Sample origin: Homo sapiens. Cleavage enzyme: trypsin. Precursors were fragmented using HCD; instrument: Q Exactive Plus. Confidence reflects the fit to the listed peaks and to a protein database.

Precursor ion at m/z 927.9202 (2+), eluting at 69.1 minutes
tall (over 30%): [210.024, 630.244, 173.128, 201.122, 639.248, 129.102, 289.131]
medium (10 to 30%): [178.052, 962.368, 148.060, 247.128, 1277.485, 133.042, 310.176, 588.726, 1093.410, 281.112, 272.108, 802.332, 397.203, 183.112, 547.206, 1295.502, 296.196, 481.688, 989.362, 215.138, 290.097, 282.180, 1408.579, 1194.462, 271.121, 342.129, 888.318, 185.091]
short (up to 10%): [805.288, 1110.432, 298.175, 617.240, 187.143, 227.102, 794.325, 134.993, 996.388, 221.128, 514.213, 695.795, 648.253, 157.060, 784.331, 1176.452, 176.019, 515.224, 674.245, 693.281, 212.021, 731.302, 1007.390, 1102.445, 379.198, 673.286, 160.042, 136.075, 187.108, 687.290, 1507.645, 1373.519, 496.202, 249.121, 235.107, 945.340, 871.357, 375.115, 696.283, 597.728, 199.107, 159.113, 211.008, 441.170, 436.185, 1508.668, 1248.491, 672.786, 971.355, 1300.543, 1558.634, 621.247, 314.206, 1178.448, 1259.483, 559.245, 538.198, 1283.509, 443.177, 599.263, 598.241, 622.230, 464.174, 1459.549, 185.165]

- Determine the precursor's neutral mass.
  The m/z less the proton mass (1.00728), all multiplied by 2, is 1853.826 Da.

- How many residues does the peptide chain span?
  It contains 16 residues.

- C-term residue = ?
  That is glutamate (E).

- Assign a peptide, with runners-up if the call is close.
  #1 C[+57.0215]KPEDTAC[+57.0215]MTTLVTVE (prob. 99%)

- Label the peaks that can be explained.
  148.06 is y1, 247.13 is y2, 289.13 is b2, 515.22 is b4, 630.24 is b5, 731.30 is b6, 802.33 is b7, 962.37 is b8, 481.69 is b8^2+, 1093.41 is b9, 547.21 is b9^2+, 1194.46 is b10, 597.73 is b10^2+, 1295.50 is b11, 648.25 is b11^2+, 1408.58 is b12, 1507.65 is b13, 271.12 is b2-18, 272.11 is b2-17, 784.33 is b7-18, 945.34 is b8-17, 538.20 is b9-18^2+, 1176.45 is b10-18, 588.73 is b10-18^2+, 1277.49 is b11-18, 639.25 is b11-18^2+, 695.80 is b12-18^2+, 696.28 is b12-17^2+, 133.04 is a1, 296.20 is TLV-18 internal, 314.21 is TLV internal, 342.13 is PED internal, 443.18 is PEDT internal, 514.21 is PEDTA internal, 674.25 is PEDTAC[+57.0215] internal

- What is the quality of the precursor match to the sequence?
  The computed m/z is 927.9177; the error is therefore +2.7 ppm.

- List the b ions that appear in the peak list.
  b2, b4, b5, b6, b7, b8, b9, b10, b11, b12 and b13.

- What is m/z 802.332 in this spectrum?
  Peak m/z 802.332 -> b7: the first 7 residues (CKPEDTA), charge 1+.